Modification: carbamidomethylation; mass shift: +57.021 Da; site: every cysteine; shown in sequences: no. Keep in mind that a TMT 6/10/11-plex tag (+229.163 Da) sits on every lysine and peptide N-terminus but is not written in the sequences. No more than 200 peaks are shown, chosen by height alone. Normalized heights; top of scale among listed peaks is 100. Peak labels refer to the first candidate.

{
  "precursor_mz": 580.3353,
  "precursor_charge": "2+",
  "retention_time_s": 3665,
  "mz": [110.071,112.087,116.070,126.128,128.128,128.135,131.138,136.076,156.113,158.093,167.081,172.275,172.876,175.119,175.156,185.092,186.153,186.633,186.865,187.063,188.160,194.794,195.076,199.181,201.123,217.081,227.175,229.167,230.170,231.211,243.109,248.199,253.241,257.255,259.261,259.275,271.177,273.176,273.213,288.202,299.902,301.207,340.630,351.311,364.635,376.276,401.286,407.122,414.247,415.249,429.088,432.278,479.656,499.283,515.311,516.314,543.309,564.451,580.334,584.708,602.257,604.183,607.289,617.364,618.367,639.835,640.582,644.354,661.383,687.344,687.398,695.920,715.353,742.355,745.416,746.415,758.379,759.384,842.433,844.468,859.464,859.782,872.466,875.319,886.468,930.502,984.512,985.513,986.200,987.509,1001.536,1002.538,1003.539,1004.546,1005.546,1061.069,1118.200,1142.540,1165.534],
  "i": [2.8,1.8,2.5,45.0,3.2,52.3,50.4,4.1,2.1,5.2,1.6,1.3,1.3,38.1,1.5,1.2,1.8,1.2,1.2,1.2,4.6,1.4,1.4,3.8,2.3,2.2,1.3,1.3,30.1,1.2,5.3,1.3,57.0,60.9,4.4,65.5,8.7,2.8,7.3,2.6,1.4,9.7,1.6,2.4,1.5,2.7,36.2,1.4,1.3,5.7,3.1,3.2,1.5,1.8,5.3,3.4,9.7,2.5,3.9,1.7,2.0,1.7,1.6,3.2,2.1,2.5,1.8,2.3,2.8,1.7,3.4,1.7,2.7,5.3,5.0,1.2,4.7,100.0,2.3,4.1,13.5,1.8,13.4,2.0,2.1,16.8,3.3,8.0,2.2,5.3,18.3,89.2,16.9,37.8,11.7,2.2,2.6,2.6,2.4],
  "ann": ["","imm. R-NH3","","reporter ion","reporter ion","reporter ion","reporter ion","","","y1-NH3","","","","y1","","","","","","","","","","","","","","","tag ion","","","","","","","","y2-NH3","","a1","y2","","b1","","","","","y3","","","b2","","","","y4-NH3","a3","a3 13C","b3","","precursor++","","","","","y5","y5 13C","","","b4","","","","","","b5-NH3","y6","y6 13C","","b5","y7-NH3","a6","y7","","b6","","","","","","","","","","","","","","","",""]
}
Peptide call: ANQTDIIR, probability 99%
PTMs: only the fixed ones; Calculated mass: 1158.6560 Da; Precursor mass error: +0.1 ppm; Intensity explained: 48%; Backbone bonds with an ion: 7 of 7; Source protein: Ankyrin (MGAL_10B052103, A0A8B6H9A3); Location: 432-439; Measured neutral mass: 1158.656 Da

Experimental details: Sampled organism(s): Mytilus galloprovincialis. Experimental condition: run type: fraction series; material: gills; mixed conditions: control, solvent control (acetone) and TDCPP 10 µg/L at 7 and 28 days; extract: high pH reversed-phase peptide fraction; fraction: fraction 3. enzyme=trypsin. For these measurements the instrument was LTQ Orbitrap Elite.